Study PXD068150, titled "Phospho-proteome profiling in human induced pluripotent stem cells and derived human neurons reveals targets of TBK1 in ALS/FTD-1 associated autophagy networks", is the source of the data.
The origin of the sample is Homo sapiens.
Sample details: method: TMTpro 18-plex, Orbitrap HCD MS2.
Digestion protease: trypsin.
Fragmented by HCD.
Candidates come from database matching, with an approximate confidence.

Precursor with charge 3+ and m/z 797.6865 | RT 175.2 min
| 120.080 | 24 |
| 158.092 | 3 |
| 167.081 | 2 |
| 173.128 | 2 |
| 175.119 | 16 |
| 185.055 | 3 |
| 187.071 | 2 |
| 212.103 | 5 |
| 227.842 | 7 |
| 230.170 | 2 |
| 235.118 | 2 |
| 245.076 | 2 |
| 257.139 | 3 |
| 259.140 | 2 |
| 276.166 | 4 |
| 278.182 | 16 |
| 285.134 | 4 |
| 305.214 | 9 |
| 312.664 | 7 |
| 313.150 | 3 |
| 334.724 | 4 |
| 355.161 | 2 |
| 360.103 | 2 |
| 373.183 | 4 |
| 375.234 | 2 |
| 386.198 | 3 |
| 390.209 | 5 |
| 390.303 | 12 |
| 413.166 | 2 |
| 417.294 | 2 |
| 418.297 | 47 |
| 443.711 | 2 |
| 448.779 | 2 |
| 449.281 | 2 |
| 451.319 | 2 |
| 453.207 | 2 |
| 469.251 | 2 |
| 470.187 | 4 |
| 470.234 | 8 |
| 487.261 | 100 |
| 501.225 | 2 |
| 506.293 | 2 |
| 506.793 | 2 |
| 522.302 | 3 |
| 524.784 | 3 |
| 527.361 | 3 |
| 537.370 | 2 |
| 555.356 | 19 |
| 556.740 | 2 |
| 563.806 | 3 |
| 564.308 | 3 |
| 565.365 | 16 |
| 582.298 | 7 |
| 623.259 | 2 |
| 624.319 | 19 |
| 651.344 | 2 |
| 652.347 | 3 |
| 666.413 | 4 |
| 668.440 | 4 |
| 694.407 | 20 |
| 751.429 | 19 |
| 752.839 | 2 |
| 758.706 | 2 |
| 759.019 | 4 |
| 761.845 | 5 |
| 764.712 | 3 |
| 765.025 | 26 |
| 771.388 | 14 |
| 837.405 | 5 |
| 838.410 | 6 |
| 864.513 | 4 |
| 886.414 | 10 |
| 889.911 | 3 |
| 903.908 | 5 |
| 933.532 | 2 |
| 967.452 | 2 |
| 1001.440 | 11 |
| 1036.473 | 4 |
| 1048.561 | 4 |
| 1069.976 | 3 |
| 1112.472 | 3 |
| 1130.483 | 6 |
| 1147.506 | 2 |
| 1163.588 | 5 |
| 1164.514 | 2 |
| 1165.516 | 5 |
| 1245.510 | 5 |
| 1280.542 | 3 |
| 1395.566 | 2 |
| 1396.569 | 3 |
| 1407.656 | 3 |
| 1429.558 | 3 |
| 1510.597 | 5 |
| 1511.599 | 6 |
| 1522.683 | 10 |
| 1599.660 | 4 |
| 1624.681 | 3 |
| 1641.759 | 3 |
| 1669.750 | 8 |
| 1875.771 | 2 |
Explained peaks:
175.119 → y1
276.166 → y2
390.209 → y3
487.261 → y4
624.319 → y5
312.664 → y5++
771.388 → y6
386.198 → y6++
886.414 → y7
443.711 → y7++
1001.440 → y8
501.225 → y8++
1130.483 → y9
1245.510 → y10
623.259 → y10++
418.297 → b1
565.365 → b2
694.407 → b3
751.429 → b4
864.513 → b5
158.092 → y1-NH3
259.140 → y2-NH3
373.183 → y3-NH3
469.251 → y4-H2O
470.234 → y4-NH3
1112.472 → y9-H2O
556.740 → y9-H2O++
1429.558 → y12-H3PO4
1599.660 → y14-H3PO4
1875.771 → y16-H3PO4
933.532 → b6-H3PO4
1048.561 → b7-H3PO4
1163.588 → b8-H3PO4
1407.656 → b10-H3PO4
1522.683 → b11-H3PO4
1669.750 → b12-H3PO4
903.908 → b13-H3PO4++
390.303 → a1
537.370 → a2
666.413 → a3
765.025 → p-H3PO4+++
187.071 → int EG
212.103 → int PN
235.118 → int HP
245.076 → int DE
257.139 → int FH-CO
285.134 → int FH
313.150 → int PNT
360.103 → int DDE
120.080 → imm F
305.214 → cleaved tag
Proposed peptides:
1. [TMTpro]-LFEGLS[Phospho]DDEDDFHPNTR (99%)
Elemental formula: C94[13C]7H149N24[15N]2O39P
Explained intensity: 72%
Bond coverage: 15 of 16
Species: Homo sapiens
Observed mass: 2390.038 Da
Cleavage: one end was not made by the enzyme